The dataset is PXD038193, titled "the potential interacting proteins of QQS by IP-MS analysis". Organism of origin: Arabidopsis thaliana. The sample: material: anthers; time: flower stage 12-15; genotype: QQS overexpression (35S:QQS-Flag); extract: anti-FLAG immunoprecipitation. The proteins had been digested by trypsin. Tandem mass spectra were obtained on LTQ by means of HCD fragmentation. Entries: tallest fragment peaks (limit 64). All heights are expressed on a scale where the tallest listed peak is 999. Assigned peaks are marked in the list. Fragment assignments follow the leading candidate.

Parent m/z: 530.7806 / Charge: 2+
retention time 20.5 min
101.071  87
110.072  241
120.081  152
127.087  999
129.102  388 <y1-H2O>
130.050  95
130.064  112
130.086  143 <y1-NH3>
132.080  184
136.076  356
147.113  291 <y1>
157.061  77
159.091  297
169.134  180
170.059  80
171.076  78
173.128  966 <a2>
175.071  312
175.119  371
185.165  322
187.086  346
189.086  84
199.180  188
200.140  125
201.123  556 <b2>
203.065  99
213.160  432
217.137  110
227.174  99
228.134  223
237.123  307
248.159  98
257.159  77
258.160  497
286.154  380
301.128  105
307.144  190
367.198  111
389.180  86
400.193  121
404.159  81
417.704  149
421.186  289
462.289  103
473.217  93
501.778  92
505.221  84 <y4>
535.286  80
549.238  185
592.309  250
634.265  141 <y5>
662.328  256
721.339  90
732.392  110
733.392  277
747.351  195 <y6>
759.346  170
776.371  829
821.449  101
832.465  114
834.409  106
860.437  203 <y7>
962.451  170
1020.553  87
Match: SLLLENEDK 0.99
Formula: C45H77N11O18; Calculated mass: 1059.5448 Da; Error: +1.7 ppm; Cleavages seen: 5 of 8; Neutral mass: 1059.547 Da
Probably co-isolated: VWNLQNC[Carbamidomethyl]K, 2+, precursor 531.26. Ions: b2 286.154, y2 307.144, y3 421.186, y5 662.328, y6 776.371, y7 962.451